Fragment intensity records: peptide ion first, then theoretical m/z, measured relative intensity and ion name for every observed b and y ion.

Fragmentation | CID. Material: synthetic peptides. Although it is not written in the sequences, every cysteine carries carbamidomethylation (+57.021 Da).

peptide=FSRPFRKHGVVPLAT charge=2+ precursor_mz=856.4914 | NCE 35
304.187 1 y3
391.209 17 b3
397.232 1 y8++
401.239 12 y4
460.267 1 b7++
461.279 1 y9++
488.262 1 b4
500.308 4 y5
528.796 3 b8++
539.330 4 y10++
557.307 5 b9++
599.376 2 y6
606.841 13 b10++
635.330 8 b5
656.375 57 b11++
656.398 57 y7
704.902 5 b12++
739.441 26 y13++
761.444 24 b13++
782.957 51 y14++
791.431 15 b6
793.457 13 y8
796.962 100 b14++
919.526 13 b7
921.552 14 y9
1056.585 4 b8
1077.653 3 y10
1113.606 2 b9
1212.675 2 b10
1224.721 2 y11
1311.743 3 b11
1321.774 48 y12
1408.796 1 b12
1521.880 1 b13

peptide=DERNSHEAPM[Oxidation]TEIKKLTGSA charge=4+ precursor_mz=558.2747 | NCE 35
177.087 3 y2
201.093 13 b3++
234.108 4 y3
235.482 6 y7+++
245.077 14 b2
247.109 1 b6+++
258.114 4 b4++
273.176 2 y8+++
290.123 13 b7+++
316.190 5 y9+++
335.156 5 y4
346.153 8 b9+++
349.873 3 y10+++
352.719 11 y7++
370.160 41 b6++
395.165 7 b10+++
398.885 8 y11+++
401.178 14 b3
409.261 46 y8++
428.847 16 b11+++
431.236 11 y12+++
434.681 90 b7++
448.240 11 y5
454.915 13 y13+++
470.199 100 b8++
509.556 37 b13+++
515.221 28 b4
518.726 32 b9++
524.306 19 y10++
543.615 49 y15+++
572.626 7 y16+++
576.335 29 y6
592.243 28 b10++
594.953 8 b15+++
602.253 30 b5
610.640 8 y17+++
632.648 10 b16+++
642.767 25 b11++
646.350 99 y12++
662.674 21 y18+++
666.330 12 b17+++
681.869 83 y13++
685.337 29 b18+++
704.430 31 y7
705.688 34 y19+++
707.289 65 b12++
714.348 69 b19+++
739.312 13 b6
746.390 66 y14++
763.831 14 b13++
817.514 30 y8
858.435 3 y16++
868.354 11 b7
891.926 2 b15++
915.457 3 y17++
939.391 28 b8
946.557 4 y9
948.468 1 b16++
993.507 1 y18++
1027.502 2 b18++
1036.444 1 b9
1047.604 3 y10
1183.480 1 b10
1194.640 1 y11
1291.693 1 y12

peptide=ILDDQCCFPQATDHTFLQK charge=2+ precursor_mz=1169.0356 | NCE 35
342.202 1 b3
388.255 3 y3
457.229 1 b4
535.324 6 y4
585.288 2 b5
636.372 7 y5
643.330 2 y11++
745.319 2 b6
773.430 17 y6
796.880 2 y13++
876.895 6 y14++
888.457 10 y7
901.877 1 b15++
905.349 3 b7
940.925 15 y15++
989.505 22 y8
998.438 29 y16++
1031.953 2 b17++
1052.418 14 b8
1055.952 20 y17++
1060.542 17 y9
1095.983 6 b18++
1112.494 7 y18++
1149.470 1 b9
1188.601 2 y10
1277.529 4 b10
1285.654 100 y11
1348.566 5 b11
1432.722 19 y12
1449.614 2 b12
1564.641 5 b13
1592.753 10 y13
1701.700 6 b14
1752.783 7 y14
1802.747 5 b15
1880.842 1 y15
1949.816 5 b16
1995.869 1 y16

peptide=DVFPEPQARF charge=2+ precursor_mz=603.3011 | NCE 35
215.103 8 b2
309.672 1 y5++
322.187 2 y2
362.171 18 b3
374.193 1 y6++
393.224 1 y3
422.719 51 y7++
459.224 1 b4
496.253 100 y8++
520.762 4 b9++
521.283 2 y4
545.788 1 y9++
588.266 5 b5
618.336 17 y5
685.319 1 b6
747.378 2 y6
813.378 1 b7
844.431 74 y7
884.415 2 b8
991.500 5 y8
1040.516 1 b9

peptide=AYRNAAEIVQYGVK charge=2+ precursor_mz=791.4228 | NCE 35
246.181 3 y2
303.203 14 y3
388.688 4 b7++
391.209 9 b3
445.230 7 b8++
466.266 43 y4
468.263 1 y8++
494.764 10 b9++
503.782 3 y9++
505.252 6 b4
539.301 1 y10++
558.793 4 b10++
576.289 20 b5
594.325 26 y5
596.322 1 y11++
640.325 16 b11++
647.326 16 b6
668.836 8 b12++
674.373 9 y12++
693.393 37 y6
776.369 64 b7
806.477 32 y7
889.453 68 b8
935.520 15 y8
988.521 100 b9
1006.557 18 y9
1077.594 10 y10
1116.580 91 b10
1191.637 22 y11
1279.643 43 b11
1336.664 42 b12
1347.738 1 y12
1435.733 55 b13

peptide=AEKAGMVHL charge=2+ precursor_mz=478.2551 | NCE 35
201.087 12 b2
229.124 1 b5++
250.138 1 y4++
269.161 24 y2
314.168 1 y6++
329.182 7 b3
344.178 1 b7++
368.229 10 y3
378.215 100 y7++
400.219 23 b4
412.708 98 b8++
442.737 10 y8++
457.241 5 b5
499.270 4 y4
556.291 45 y5
588.281 6 b6
627.328 78 y6
687.349 31 b7
755.423 25 y7
824.408 3 b8
884.466 1 y8

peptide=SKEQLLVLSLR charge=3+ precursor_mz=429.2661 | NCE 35
173.092 1 b3++
175.119 2 y1
188.121 1 y3++
216.134 7 b2
237.121 1 b4++
244.663 25 y4++
288.203 10 y2
293.663 4 b5++
294.197 40 y5++
345.177 2 b3
350.205 100 b6++
350.739 100 y6++
375.235 63 y3
399.740 78 b7++
407.281 4 y7++
456.282 34 b8++
471.311 1 y8++
473.235 3 b4
488.319 90 y4
499.798 9 b9++
535.832 2 y9++
556.340 2 b10++
586.320 18 b5
587.388 76 y5
599.880 1 y10++
699.404 26 b6
700.472 15 y6
798.472 16 b7
813.556 1 y7
911.556 1 b8

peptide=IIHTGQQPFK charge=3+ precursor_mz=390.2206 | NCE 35
147.113 23 y1
182.621 1 b3++
196.121 13 y3++
227.175 10 b2
233.145 3 b4++
260.150 5 y4++
294.181 29 y2
324.179 6 y5++
325.685 44 b6++
352.690 2 y6++
364.234 11 b3
391.234 4 y3
403.214 10 y7++
438.240 4 b8++
465.282 4 b4
471.743 65 y8++
511.775 14 b9++
519.293 100 y4
522.303 5 b5
528.285 98 y9++
647.351 6 y5
650.362 27 b6
704.373 2 y6
778.421 11 b7
805.420 4 y7
875.473 1 b8

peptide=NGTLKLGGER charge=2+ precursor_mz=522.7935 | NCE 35
172.072 2 b2
175.119 4 y1
266.148 1 y5++
273.119 6 b3
304.162 1 y2
314.195 1 b6++
330.195 3 y6++
361.183 3 y3
371.216 1 b8++
386.737 4 y7++
418.204 25 y4
435.738 1 b9++
437.261 10 y8++
465.772 7 y9++
514.298 100 b5
531.289 32 y5
627.382 7 b6
659.383 24 y6
684.404 1 b7
741.425 1 b8
772.468 17 y7
870.468 3 b9
873.515 2 y8
930.537 1 y9

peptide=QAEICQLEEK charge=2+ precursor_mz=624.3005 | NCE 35
200.103 3 b2
276.155 13 y2
323.674 1 y5++
329.146 8 b3
403.689 3 y6++
405.198 23 y3
442.230 9 b4
460.231 14 y7++
518.282 21 y4
524.753 76 y8++
560.271 1 y9++
602.260 3 b5
646.341 25 y5
730.319 2 b6
806.371 100 y6
843.403 4 b7
919.455 22 y7
972.445 6 b8
1048.498 18 y8
1101.488 3 b9
1119.535 2 y9

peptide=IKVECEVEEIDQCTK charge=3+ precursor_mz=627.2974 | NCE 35
204.599 1 y3++
242.186 2 b2
248.160 2 y2
268.628 1 y4++
315.668 1 b5++
326.142 4 y5++
341.255 1 b3
380.189 2 b6++
382.684 11 y6++
408.191 12 y3
429.723 10 b7++
447.205 6 y7++
470.297 5 b4
494.244 21 b8++
511.727 8 y8++
536.250 23 y4
558.766 66 b9++
561.261 3 y9++
615.308 33 b10++
630.328 1 b5
651.277 100 y5
672.821 34 b11++
705.797 6 y11++
736.851 15 b12++
759.371 9 b6
764.361 32 y6
770.319 1 y12++
816.866 11 b13++
819.853 5 y13++
858.439 28 b7
867.390 50 b14++
883.900 1 y14++
893.403 20 y7
987.482 14 b8
1022.446 10 y8
1116.524 28 b9
1121.514 1 y9
1229.608 1 b10
1250.557 1 y10
1344.635 1 b11
1472.694 1 b12

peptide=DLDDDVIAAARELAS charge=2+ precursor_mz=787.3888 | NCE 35
229.118 1 b2
290.171 1 y3
344.145 1 b3
359.198 1 y7++
419.214 1 y4
459.172 1 b4
558.306 3 y11++
574.199 2 b5
575.315 12 y5
578.286 3 b11++
615.820 1 y12++
642.807 22 b12++
646.352 13 y6
673.268 10 b6
673.333 10 y13++
699.349 30 b13++
717.389 9 y7
729.875 1 y14++
734.868 100 b14++
786.352 1 b7
788.426 1 y8
857.389 8 b8
901.510 9 y9
928.426 11 b9
999.463 10 b10
1000.579 5 y10
1115.605 1 y11
1155.564 7 b11
1230.632 1 y12
1284.607 12 b12
1345.659 1 y13
1397.691 8 b13
1468.728 1 b14